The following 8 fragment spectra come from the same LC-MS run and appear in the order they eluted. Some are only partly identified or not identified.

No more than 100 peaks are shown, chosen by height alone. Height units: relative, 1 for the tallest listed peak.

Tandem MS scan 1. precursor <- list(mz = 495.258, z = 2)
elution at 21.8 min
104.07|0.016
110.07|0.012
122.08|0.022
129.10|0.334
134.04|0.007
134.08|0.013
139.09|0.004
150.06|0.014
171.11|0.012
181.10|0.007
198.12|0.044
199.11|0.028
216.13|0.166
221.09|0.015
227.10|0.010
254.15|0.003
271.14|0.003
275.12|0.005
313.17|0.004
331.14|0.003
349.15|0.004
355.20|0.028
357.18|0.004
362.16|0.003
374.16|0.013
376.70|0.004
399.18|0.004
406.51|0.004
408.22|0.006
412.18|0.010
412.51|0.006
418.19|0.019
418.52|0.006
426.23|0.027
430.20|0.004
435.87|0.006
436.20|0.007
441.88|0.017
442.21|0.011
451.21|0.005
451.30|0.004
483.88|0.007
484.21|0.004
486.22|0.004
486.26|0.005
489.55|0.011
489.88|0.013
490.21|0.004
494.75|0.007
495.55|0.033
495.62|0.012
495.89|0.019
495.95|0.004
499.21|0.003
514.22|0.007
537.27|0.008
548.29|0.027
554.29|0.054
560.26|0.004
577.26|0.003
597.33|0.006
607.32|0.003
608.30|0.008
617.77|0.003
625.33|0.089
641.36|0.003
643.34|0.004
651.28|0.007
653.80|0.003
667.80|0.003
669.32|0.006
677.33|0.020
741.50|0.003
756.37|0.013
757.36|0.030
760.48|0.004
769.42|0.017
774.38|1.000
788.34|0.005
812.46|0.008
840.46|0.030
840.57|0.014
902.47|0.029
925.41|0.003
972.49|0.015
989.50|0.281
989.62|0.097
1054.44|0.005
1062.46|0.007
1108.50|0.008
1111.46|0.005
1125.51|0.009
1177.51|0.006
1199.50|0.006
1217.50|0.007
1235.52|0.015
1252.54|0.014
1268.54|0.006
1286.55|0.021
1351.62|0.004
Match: SKPEKAQAM
Probability correct: 98%
Monoisotopic mass: 988.5012 Da; Bond coverage: 7 of 8; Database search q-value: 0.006; Organism: Bos taurus
Interpreted peaks: y1 = 150.06, y2 = 221.09, y3 = 349.15, y5 = 548.29, y6 = 677.33, y7 = 774.38, y8 = 902.47, b2 = 216.13, b6 = 641.36, b7 = 769.42, b8 = 840.46, y3-H2O = 331.14, y7-H2O = 756.37, y7-NH3 = 757.36, b2-H2O = 198.12, b2-NH3 = 199.11, b7-NH3 2+ = 376.70, a8 = 812.46, prec-H2O 2+ = 486.26, prec = 989.50, int PE = 227.10, int AQA = 271.14, int KPE = 355.20, int PEKA = 426.23, int PEKAQ = 554.29, int PEKAQA = 625.33

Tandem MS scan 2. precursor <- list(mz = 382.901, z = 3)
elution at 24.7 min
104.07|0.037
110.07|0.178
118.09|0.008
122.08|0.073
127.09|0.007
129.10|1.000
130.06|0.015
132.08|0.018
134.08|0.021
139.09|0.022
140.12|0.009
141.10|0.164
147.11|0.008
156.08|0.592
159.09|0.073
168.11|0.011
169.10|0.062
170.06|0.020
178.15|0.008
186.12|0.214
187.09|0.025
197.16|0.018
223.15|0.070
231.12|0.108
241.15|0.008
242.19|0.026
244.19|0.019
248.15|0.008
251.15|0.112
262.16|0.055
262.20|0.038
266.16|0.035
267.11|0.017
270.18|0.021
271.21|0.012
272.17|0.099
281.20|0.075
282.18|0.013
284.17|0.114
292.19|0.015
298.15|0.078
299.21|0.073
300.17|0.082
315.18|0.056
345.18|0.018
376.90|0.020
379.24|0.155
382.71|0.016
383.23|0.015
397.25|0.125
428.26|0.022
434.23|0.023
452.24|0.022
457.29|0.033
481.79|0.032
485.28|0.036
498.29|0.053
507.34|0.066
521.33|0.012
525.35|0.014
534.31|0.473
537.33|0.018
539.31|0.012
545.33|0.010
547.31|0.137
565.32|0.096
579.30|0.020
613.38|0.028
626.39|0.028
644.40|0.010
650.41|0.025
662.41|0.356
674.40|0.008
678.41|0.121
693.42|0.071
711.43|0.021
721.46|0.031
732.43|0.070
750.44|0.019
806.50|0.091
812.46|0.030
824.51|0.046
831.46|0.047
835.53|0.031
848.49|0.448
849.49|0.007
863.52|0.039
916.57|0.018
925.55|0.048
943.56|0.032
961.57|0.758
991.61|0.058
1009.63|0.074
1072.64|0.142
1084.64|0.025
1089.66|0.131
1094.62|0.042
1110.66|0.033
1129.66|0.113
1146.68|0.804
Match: GKLWKHIKH
Probability correct: 99%
Monoisotopic mass: 1145.6822 Da; Bond coverage: 8 of 8; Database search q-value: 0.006; Organism: Bos taurus
Interpreted peaks: y1 = 156.08, y2 = 284.17, y3 = 397.25, y4 = 534.31, y5 = 662.41, y6 = 848.49, y7 = 961.57, y8 = 1089.66, y8 2+ = 545.33, b2 = 186.12, b3 = 299.21, b4 = 485.28, b5 = 613.38, b6 = 750.44, b7 = 863.52, b8 = 991.61, y2-H2O = 266.16, y3-H2O = 379.24, y6-NH3 = 831.46, y8-NH3 = 1072.64, b2-H2O = 168.11, b2-NH3 = 169.10, b3-H2O = 281.20, b3-NH3 = 282.18, b3-H2O 2+ = 141.10, b6-H2O = 732.43, a3 = 271.21, a4 = 457.29, a7 = 835.53, prec-H2O 3+ = 376.90, prec = 1146.68, int HI-CO = 223.15, int KL = 242.19, int HI = 251.15, int LW-CO = 272.17, int LW = 300.17, int WK = 315.18, int KLW = 428.26, int WKH = 452.24, int KHIK = 507.34, int LWKH = 565.32, imm. H = 110.07, imm. W = 159.09, y6 isotope = 849.49

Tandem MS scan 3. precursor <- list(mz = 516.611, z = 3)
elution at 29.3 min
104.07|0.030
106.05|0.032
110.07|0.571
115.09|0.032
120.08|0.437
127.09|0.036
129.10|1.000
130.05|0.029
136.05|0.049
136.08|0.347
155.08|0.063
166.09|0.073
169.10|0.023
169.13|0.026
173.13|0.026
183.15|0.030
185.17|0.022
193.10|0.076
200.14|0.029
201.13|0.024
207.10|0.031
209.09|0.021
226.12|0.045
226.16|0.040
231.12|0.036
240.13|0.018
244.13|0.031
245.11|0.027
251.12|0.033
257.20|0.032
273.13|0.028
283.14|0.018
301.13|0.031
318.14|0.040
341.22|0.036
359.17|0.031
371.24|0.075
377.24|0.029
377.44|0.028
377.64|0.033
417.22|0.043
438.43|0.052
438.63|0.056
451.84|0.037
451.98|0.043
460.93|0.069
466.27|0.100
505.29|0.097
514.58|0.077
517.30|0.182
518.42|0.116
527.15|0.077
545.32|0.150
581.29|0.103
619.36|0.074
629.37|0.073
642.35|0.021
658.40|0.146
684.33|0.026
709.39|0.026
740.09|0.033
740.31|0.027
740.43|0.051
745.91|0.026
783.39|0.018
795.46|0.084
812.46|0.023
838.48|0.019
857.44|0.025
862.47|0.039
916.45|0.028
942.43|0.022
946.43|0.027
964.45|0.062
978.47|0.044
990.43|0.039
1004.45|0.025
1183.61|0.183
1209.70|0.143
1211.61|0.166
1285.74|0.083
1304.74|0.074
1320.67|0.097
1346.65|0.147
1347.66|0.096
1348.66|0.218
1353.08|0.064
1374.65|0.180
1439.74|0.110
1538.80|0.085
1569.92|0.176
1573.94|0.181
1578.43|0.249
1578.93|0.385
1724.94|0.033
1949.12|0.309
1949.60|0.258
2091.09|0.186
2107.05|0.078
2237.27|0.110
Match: not identified

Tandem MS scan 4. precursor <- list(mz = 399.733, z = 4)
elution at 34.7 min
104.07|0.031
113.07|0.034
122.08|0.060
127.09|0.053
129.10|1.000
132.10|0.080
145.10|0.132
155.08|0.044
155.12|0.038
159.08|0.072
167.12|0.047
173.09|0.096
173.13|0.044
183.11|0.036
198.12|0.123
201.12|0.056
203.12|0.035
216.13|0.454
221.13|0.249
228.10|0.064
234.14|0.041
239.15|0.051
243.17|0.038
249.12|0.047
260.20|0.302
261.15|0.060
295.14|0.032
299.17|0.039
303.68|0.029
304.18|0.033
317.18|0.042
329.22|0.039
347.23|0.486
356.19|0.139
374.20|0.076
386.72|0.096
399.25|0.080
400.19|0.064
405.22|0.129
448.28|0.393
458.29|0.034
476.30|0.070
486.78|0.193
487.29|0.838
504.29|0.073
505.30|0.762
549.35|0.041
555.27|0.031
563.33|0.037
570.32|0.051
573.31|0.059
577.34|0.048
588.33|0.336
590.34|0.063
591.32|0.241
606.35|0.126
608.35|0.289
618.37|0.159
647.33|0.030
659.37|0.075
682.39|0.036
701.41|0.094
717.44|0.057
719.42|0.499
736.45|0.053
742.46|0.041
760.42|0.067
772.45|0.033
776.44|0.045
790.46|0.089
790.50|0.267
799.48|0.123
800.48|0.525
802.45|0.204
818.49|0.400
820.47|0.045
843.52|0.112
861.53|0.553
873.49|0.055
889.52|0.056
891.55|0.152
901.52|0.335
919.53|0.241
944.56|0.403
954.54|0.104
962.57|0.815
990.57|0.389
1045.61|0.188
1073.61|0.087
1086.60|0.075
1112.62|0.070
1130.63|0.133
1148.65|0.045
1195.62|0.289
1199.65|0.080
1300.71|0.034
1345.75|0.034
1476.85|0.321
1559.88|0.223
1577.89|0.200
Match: none found

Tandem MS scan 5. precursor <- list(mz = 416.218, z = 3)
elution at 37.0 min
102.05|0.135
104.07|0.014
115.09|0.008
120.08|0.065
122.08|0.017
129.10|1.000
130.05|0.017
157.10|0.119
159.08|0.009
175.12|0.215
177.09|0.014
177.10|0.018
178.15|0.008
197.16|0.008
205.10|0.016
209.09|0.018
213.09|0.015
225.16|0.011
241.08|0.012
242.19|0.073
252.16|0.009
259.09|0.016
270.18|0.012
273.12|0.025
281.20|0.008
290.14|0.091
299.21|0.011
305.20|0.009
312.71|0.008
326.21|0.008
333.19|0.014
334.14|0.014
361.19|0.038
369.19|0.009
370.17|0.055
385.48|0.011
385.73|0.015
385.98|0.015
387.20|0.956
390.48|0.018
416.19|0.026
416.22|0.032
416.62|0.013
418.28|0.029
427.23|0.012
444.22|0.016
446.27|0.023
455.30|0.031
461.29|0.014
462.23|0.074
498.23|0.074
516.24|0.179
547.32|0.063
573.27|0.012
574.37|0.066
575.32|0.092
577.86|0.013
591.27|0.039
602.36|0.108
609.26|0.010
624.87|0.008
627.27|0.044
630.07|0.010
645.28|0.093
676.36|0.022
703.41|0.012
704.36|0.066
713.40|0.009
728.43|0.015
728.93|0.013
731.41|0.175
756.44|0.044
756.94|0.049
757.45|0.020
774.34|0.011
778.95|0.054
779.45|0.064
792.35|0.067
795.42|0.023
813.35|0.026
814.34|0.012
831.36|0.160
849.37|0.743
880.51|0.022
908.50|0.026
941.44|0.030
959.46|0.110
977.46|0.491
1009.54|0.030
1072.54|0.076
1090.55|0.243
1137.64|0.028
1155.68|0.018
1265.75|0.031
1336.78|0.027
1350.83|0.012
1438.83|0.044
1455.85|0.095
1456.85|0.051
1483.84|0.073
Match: GVIKGFEEPDR
Probability correct: 98%
Monoisotopic mass: 1245.6354 Da; Bond coverage: 9 of 10; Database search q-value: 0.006; Organism: Bos taurus
Interpreted peaks: y1 = 175.12, y2 = 290.14, y3 = 387.20, y4 = 516.24, y5 = 645.28, y6 = 792.35, y7 = 849.37, y8 = 977.46, y9 = 1090.55, b2 = 157.10, b3 = 270.18, b5 = 455.30, b6 = 602.36, b7 = 731.41, b10 = 1072.54, y2-NH3 = 273.12, y3-H2O = 369.19, y3-NH3 = 370.17, y4-H2O = 498.23, y5-H2O = 627.27, y6-H2O = 774.34, y7-H2O = 831.36, y8-H2O = 959.46, b7-H2O = 713.40, a2 = 129.10, a3 = 242.19, a6 = 574.37, a7 = 703.41, int GF-CO = 177.10, int GF = 205.10, int PD = 213.09, int EE-H2O = 241.08, int EE = 259.09, int IKG = 299.21, int KGF = 333.19, int GFE = 334.14, int IKGF = 446.27, int KGFE = 462.23, imm. E = 102.05, imm. F = 120.08

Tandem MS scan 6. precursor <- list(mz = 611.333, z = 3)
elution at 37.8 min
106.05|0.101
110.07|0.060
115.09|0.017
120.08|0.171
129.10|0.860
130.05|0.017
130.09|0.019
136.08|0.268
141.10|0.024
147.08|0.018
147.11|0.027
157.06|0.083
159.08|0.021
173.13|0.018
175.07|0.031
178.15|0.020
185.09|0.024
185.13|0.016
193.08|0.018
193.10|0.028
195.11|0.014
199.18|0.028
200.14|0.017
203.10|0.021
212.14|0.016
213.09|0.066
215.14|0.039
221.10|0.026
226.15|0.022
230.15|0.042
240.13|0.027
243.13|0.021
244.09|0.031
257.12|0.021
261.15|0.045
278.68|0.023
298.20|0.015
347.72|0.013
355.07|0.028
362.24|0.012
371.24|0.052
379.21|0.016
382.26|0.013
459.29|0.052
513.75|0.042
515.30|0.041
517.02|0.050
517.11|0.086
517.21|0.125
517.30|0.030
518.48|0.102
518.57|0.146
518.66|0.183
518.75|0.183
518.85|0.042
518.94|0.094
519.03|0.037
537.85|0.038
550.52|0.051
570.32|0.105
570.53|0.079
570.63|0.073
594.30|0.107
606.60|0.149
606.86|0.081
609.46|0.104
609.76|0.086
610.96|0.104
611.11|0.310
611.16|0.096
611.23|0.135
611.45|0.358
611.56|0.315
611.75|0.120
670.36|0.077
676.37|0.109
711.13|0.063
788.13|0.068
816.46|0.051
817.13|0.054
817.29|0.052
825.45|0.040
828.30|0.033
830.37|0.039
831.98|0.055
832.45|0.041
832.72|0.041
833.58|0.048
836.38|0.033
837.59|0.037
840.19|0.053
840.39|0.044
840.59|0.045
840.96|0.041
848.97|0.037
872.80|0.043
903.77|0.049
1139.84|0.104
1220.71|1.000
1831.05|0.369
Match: not identified

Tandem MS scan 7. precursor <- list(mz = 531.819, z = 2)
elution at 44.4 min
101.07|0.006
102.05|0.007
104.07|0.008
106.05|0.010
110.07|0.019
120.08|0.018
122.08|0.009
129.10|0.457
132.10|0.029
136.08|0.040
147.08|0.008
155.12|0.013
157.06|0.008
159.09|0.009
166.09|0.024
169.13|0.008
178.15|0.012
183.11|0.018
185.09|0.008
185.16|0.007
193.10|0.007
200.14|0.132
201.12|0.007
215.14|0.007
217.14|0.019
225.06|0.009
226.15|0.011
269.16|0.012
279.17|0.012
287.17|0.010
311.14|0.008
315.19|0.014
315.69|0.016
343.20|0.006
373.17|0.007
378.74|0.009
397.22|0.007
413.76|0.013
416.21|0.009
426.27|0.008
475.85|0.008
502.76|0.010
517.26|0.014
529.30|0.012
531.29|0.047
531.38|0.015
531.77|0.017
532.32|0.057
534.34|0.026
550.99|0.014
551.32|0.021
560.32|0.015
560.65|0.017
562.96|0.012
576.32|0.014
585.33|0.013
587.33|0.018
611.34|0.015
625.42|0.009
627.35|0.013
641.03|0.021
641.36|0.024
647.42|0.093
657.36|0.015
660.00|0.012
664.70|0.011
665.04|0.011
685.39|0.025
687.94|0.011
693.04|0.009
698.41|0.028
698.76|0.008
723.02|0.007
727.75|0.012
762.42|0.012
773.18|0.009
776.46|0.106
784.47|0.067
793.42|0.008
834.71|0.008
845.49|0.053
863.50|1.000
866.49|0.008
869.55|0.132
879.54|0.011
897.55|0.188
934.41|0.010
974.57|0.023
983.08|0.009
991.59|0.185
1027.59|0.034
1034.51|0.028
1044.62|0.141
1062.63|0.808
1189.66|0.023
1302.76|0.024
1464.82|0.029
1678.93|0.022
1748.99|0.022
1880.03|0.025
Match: none found

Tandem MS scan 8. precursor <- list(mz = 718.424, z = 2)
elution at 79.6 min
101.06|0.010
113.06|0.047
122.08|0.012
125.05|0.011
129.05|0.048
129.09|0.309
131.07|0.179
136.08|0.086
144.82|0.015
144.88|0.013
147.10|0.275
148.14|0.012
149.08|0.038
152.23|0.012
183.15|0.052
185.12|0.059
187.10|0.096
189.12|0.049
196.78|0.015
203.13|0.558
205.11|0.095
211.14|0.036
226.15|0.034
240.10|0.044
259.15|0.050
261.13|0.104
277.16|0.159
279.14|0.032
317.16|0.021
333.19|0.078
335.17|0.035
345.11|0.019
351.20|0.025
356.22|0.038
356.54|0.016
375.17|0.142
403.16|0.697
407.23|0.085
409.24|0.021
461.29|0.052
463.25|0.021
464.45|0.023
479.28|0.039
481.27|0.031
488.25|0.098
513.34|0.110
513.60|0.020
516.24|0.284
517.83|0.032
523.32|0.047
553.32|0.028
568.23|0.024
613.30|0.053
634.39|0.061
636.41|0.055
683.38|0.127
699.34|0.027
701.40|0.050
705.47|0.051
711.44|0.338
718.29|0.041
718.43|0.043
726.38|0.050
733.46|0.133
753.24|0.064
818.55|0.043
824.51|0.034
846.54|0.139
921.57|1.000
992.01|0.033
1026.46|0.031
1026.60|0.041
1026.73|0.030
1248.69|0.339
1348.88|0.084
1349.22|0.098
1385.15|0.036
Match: not identified

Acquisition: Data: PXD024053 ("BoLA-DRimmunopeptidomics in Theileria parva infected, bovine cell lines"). The sample derives from Bos taurus. Immunopeptidomics of Theileria parva-infected bovine lymphocyte cell lines with defined BoLA genotypes, to identify parasite peptides presented by BoLA-I and BoLA-DR as candidate T-cell antigens. These runs hold BoLA-DR (ILA-21) eluted peptides from individual cell lines, split into pooled odd and even HPLC fractions. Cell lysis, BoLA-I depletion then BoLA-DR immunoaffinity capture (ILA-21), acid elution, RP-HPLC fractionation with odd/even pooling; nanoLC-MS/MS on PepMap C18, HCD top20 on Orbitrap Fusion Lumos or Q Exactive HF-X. The peptides were measured without protease digestion.